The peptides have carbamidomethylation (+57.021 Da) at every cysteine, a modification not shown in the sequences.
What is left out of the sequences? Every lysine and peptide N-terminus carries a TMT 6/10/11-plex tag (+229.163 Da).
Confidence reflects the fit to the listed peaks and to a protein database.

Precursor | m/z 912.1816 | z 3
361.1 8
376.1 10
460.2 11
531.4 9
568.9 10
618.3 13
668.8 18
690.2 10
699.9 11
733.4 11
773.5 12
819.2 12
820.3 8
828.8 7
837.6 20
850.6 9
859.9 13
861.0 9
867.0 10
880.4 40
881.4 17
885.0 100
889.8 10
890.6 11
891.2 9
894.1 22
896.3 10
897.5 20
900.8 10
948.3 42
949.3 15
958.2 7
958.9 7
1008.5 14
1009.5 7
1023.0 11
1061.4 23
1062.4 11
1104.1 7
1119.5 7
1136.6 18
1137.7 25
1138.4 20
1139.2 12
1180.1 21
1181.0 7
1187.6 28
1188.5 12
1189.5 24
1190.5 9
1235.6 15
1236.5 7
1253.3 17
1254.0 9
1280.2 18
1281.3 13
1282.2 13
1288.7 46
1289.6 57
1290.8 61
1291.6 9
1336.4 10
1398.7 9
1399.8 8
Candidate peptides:
* MVTEEEIQFYVQQFKK, 0.99
Modifications: only the fixed ones | Precursor error: +7.7 ppm | Matched intensity: 47% | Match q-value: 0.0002
Fragment matches:
361.1 8 b1
376.1 10 y1
460.2 11 b2
531.4 9 ?
568.9 10 y5++
618.3 13 y6++
668.8 18 b9++
690.2 10 b4
699.9 11 y7++
733.4 11 y2
773.5 12 y8++
819.2 12 b5
820.3 8 ?
828.8 7 ?
837.6 20 y9++
850.6 9 ?
859.9 13 ?
861.0 9 ?
867.0 10 ?
880.4 40 y3
881.4 17 y3 isotope
885.0 100 ?
889.8 10 ?
890.6 11 ?
891.2 9 ?
894.1 22 y10++
896.3 10 ?
897.5 20 ?
900.8 10 ?
948.3 42 b6
949.3 15 b6 isotope
958.2 7 y11++
958.9 7 ?
1008.5 14 y4
1009.5 7 y4 isotope
1023.0 11 y12++
1061.4 23 b7
1062.4 11 b7 isotope
1104.1 7 ?
1119.5 7 y5-NH3
1136.6 18 y5
1137.7 25 ?
1138.4 20 ?
1139.2 12 ?
1180.1 21 b15++
1181.0 7 ?
1187.6 28 y15++
1188.5 12 ?
1189.5 24 b8
1190.5 9 b8 isotope
1235.6 15 y6
1236.5 7 y6 isotope
1253.3 17 ?
1254.0 9 ?
1280.2 18 ?
1281.3 13 ?
1282.2 13 ?
1288.7 46 ?
1289.6 57 ?
1290.8 61 ?
1291.6 9 ?
1336.4 10 b9
1398.7 9 y7
1399.8 8 y7 isotope

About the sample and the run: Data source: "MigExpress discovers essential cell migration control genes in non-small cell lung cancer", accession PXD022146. The sample derives from Homo sapiens. Proteomes of 54 non-small cell lung cancer cell lines, classed by measured migration speed, were profiled to find genes whose expression differs between fast- and slow-migrating cells. Cell lines were multiplexed with TMT10plex together with a pooled reference, and each plex was fractionated before LC-MS. Cleaved with trypsin. Setup: Orbitrap Fusion Lumos, CID. Fragment m/z values are accurate only to about 0.5.